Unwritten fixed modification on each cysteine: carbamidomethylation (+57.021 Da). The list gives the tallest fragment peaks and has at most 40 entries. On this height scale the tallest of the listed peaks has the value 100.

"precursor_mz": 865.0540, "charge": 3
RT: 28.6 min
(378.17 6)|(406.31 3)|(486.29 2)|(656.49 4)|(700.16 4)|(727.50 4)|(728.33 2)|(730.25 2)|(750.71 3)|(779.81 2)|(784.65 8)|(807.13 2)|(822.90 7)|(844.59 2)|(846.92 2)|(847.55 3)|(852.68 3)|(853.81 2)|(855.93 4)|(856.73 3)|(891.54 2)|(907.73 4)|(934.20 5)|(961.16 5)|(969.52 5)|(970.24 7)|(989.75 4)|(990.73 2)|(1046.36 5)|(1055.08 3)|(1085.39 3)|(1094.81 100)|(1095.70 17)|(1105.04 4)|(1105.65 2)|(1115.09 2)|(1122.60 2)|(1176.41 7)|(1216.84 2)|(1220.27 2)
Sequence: GANYPNYAMNVGHQGEYAGITSAAH
Confidence: strong, 90%
Modifications: none
Theoretical neutral mass: 2592.1452 Da
Error: -1.9 ppm
Peptide ends: one end was not made by the enzyme
Labelled peaks: 656.49 (y7), 727.50 (y8), 700.16 (y14^2), 907.73 (y18^2), 1094.81 (y21^2), 1176.41 (y22^2), 784.65 (y22^3), 406.31 (b4), 852.68 (b16^2), 934.20 (b17^2), 969.52 (b18^2), 1105.04 (b21^2), 728.33 (y8 isotope)

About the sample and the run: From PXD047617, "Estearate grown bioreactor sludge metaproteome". Experimental condition: organism: bioreactor sludge metagenome; material: anaerobic bioreactor sludge; extract: SDS-PAGE gel fraction, trypsin digest; method: nanoLC-MS/MS, LTQ-Orbitrap. Proteins were proteolysed with trypsin. Fragmentation used: CID. Fragment tolerance: 0.5 m/z.